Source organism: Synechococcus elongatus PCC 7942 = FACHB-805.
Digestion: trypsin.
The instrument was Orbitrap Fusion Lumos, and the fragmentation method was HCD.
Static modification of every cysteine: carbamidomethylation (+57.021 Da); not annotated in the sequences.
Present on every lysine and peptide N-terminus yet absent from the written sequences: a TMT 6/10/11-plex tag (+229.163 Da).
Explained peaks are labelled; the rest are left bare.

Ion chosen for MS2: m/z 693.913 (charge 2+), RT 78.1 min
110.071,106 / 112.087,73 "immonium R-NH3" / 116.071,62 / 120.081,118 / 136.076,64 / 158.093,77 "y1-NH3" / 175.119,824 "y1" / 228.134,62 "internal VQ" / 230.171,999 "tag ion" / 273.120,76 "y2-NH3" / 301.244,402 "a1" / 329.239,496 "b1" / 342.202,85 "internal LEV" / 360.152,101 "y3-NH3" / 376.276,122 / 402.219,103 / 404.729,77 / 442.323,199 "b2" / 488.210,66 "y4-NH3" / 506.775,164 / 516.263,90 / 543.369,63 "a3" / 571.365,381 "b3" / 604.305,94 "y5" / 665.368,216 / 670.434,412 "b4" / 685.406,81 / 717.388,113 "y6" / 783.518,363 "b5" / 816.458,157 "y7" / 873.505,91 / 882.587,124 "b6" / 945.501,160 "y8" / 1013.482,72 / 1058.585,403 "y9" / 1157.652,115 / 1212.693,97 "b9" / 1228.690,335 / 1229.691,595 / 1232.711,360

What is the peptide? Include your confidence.
VLEVIVQSDR
Match confidence: 99%